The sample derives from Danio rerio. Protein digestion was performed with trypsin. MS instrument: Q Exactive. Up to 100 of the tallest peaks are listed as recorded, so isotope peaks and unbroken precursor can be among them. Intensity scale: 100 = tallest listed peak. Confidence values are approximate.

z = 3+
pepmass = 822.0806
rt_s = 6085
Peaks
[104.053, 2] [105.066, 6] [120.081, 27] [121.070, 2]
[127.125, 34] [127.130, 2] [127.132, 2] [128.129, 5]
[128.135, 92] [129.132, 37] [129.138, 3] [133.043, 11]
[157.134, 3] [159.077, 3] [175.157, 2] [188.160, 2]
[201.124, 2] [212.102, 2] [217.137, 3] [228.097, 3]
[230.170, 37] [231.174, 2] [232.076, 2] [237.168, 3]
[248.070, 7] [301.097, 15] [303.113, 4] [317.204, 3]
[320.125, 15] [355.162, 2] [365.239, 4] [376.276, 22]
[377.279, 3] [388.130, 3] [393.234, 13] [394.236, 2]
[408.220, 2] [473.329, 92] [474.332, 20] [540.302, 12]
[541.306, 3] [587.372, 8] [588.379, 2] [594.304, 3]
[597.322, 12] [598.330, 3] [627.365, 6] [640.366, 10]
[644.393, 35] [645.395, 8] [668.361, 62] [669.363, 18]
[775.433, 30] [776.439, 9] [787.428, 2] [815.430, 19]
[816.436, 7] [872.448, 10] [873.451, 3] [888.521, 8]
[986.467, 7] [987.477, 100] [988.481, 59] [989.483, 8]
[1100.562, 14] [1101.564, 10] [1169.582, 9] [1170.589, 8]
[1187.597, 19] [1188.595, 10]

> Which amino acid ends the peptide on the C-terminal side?
The residue is lysine (K).

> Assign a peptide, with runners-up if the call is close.
[TMT6plex]-YFGAFGDLSC[Carbamidomethyl]ASAIMGNPK[TMT6plex] (confidence 99%)

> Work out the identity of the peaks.
| m/z | ion |
|---|---|
| 104.053 | Imm-M |
| 120.081 | Imm-F |
| 127.125 | reporter ion |
| 127.130 | reporter ion |
| 127.132 | reporter ion |
| 128.129 | reporter ion |
| 128.135 | reporter ion |
| 129.132 | reporter ion |
| 129.138 | reporter ion |
| 133.043 | Imm-C(cam) |
| 159.077 | internal AS |
| 201.124 | internal LS |
| 212.102 | internal NP |
| 230.170 | cleaved tag |
| 231.174 | cleaved tag iso1 |
| 232.076 | internal C[Carbamidomethyl]A |
| 237.168 | y2++ |
| 248.070 | internal SC[Carbamidomethyl] |
| 303.113 | internal MGN |
| 320.125 | internal FGD |
| 365.239 | a1 |
| 376.276 | y1 |
| 377.279 | y1 iso1 |
| 393.234 | b1 |
| 394.236 | b1 iso1 |
| 473.329 | y2 |
| 474.332 | y2 iso1 |
| 540.302 | b2 |
| 541.306 | b2 iso1 |
| 587.372 | y3 |
| 588.379 | y3 iso1 |
| 597.322 | b3 |
| 598.330 | b3 iso1 |
| 627.365 | y4-NH3 |
| 640.366 | a4 |
| 644.393 | y4 |
| 645.395 | y4 iso1 |
| 668.361 | b4 |
| 669.363 | b4 iso1 |
| 775.433 | y5 |
| 776.439 | y5 iso1 |
| 815.430 | b5 |
| 816.436 | b5 iso1 |
| 872.448 | b6 |
| 873.451 | b6 iso1 |
| 888.521 | y6 |
| 987.477 | b7 |
| 988.481 | b7 iso1 |
| 989.483 | b7 iso2 |
| 1100.562 | b8 |
| 1101.564 | b8 iso1 |
| 1169.582 | b9-H2O |
| 1170.589 | b9-H2O iso1 |
| 1187.597 | b9 |
| 1188.595 | b9 iso1 |

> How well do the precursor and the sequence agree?
Theoretical m/z 822.0850; mass error -5.4 ppm.